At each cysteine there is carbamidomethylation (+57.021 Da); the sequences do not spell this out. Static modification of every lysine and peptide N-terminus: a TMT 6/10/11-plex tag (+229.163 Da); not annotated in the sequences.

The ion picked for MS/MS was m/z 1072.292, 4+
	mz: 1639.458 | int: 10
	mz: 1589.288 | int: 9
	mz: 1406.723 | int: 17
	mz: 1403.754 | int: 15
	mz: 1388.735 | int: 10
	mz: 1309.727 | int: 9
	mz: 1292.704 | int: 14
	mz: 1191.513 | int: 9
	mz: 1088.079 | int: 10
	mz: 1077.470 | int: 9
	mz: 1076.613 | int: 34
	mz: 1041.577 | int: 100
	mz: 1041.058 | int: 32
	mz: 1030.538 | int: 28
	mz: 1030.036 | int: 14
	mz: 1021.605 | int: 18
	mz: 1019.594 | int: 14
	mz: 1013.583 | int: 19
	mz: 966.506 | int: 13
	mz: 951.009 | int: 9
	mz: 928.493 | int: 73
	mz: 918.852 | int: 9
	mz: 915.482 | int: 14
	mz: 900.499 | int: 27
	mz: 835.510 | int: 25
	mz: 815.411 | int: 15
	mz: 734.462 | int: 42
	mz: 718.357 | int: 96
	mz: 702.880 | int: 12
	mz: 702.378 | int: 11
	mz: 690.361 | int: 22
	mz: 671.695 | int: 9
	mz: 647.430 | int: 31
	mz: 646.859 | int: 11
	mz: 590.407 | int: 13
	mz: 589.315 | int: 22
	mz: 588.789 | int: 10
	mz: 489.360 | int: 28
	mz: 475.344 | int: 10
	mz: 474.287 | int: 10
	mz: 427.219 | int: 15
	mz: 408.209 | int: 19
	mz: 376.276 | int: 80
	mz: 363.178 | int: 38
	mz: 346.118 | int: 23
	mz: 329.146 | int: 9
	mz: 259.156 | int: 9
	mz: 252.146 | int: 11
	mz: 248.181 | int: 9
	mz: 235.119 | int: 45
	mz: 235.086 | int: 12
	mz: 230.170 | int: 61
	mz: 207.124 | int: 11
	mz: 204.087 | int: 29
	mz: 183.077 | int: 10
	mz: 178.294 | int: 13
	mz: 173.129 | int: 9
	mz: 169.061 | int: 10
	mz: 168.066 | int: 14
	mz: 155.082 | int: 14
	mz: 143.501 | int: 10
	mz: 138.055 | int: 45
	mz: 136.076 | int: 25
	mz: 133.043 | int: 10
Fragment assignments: Imm-C(cam) at 133.043, Imm-Y at 136.076, GP internal at 155.082, PH-CO internal at 207.124, cleaved tag at 230.170, PH internal at 235.119, QAE internal at 329.146, CGQ internal at 346.118, PHQ internal at 363.178, y1 at 376.276, SEPL internal at 427.219, y2 at 489.360, b5 at 589.315, y3 at 590.407, y4 at 647.430, a6 at 690.361, b12²⁺ at 702.378, b12²⁺+i at 702.880, b6 at 718.357, y5 at 734.462, b7 at 815.411, y6 at 835.510, a8 at 900.499, b16²⁺ at 915.482, b8 at 928.493, a9 at 1013.583, y8 at 1019.594, b18²⁺ at 1030.036, b18²⁺+i at 1030.538, b9 at 1041.577, y9 at 1076.613, y13-H2O at 1388.735, b12 at 1403.754, y13 at 1406.723
First choice: SGGASEPLLPHQPSLETQLYCGQAEGGSEGPSTSGTLK (90%)
PTMs: only the fixed ones | Molecular formula: C177[13C]8H295N47[15N]2O65S | Calculated mass: 4285.1214 Da | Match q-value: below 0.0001 | Source protein: Band 3 anion transport protein (Slc4a1, P04919) | Taxon: Mus musculus | Neutral mass: 4285.139 Da | Residues the ladder does not order: S1-S5, P10-Q12, P13-E16, T17-Q18, L19-E25, G26-E29, P31-S32

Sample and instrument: Material from Mus musculus was analysed. The proteins were cleaved with trypsin. The instrument in this experiment was Orbitrap Fusion Lumos.